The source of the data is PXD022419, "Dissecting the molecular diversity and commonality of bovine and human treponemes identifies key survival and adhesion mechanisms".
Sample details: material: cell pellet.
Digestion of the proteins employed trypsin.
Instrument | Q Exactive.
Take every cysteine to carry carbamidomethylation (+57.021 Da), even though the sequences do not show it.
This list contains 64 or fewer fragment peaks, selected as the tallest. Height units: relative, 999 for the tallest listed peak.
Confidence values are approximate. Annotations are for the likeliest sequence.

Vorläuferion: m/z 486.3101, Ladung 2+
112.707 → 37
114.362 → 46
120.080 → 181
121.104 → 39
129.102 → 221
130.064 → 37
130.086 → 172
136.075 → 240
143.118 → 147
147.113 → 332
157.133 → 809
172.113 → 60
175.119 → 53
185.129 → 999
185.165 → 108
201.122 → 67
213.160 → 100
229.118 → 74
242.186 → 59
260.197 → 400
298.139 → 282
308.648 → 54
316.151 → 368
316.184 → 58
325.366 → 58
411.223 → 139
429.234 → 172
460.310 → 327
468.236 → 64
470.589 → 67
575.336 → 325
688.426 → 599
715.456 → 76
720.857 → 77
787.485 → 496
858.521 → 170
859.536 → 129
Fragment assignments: [(147.113, "y1"), (260.197, "y2"), (460.310, "y4"), (575.336, "y5"), (688.426, "y6"), (787.485, "y7"), (858.521, "y8"), (185.129, "b2"), (129.102, "y1-H2O"), (130.086, "y1-NH3"), (242.186, "y2-H2O"), (157.133, "a2"), (185.165, "internal VL-CO"), (201.122, "internal SL"), (213.160, "internal VL"), (229.118, "internal LD"), (298.139, "internal LDS-H2O"), (316.151, "internal LDS"), (429.234, "internal LDSL")]
Shortlist:
1) IAVLDSLLK (almost certain)
Modified residues: none
Elemental formula: C45H82N10O13
Share of listed intensity explained: 80%
Order not shown by the fragments: S6-L7